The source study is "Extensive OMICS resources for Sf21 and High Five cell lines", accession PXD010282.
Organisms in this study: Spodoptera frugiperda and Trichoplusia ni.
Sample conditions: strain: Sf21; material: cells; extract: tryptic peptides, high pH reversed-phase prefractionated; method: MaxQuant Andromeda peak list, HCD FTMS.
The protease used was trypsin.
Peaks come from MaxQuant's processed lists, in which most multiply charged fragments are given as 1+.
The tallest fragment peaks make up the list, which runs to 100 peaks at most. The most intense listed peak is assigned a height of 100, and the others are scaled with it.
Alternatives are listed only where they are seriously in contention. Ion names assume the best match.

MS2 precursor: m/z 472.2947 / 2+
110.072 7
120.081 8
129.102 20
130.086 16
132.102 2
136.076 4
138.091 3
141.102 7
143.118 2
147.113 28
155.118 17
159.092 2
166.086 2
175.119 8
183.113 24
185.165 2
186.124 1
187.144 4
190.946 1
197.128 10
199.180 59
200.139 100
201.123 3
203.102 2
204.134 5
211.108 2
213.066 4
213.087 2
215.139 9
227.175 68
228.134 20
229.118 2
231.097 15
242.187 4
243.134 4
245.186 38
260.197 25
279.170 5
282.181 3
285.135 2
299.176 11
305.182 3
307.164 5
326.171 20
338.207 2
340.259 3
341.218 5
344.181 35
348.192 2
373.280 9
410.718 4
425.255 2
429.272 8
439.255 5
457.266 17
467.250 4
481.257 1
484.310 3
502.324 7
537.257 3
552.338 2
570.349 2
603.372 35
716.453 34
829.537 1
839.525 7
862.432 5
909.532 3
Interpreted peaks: 147.113 y1, 260.197 y2, 373.280 y3, 502.324 y4, 603.372 y5, 716.453 y6, 829.537 y7, 228.134 b2, 341.218 b3, 129.102 y1-H2O, 130.086 y1-NH3, 242.187 y2-H2O, 484.310 y4-H2O, 211.108 b2-NH3, 200.139 a2, 326.171 internal ITE-H2O, 344.181 internal ITE, 457.266 internal LITE
First choice: NLITEILK (prob. 99%)
Modifications: none; Formula: C43H78N10O13; Calculated monoisotopic mass: 942.5750 Da; Precursor mass error: -0.1 ppm; Explained intensity: 49%; Backbone bonds with an ion: 7 of 7; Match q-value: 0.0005; Observed mass: 942.575 Da; Specificity: one end was not made by the enzyme; Order not shown by the fragments: none